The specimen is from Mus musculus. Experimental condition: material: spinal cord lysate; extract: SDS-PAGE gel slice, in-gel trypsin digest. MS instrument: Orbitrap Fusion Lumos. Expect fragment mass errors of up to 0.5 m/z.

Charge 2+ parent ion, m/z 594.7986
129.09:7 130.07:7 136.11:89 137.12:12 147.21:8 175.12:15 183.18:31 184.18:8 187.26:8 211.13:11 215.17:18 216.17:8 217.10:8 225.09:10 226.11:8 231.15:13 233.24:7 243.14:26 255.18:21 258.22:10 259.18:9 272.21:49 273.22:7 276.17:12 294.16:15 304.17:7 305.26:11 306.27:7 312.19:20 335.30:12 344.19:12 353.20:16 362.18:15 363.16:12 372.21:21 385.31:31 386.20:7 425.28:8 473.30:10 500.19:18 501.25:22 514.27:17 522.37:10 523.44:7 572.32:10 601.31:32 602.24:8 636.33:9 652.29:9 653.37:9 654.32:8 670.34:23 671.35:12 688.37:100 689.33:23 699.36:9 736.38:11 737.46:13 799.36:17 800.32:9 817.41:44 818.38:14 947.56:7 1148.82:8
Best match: [Ammonia-loss]-QFLESSELPR
Conf.: 99%
Molecular formula: C53H81N13O18
From protein: Sorting nexin-2 (Snx2, Q9CWK8)
Position in protein: 260-269
Organism: Mus musculus
Observed mass: 1187.583 Da
Order not fixed by the main ion series: Q1-L3
Fragment annotation:
y1: 175.12
y2: 272.21
y3: 385.31
y4: 514.27
y5: 601.31
y6: 688.37
y7: 817.41
b3: 372.21
b4: 501.25
y2-NH3: 255.18
y6-H2O: 670.34
y7-H2O: 799.36
a2: 231.15
a3: 344.19
a4: 473.30
y3 iso1: 386.20
y5 iso1: 602.24
y6 iso1: 689.33
y7-H2O iso1: 800.32
y7 iso1: 818.38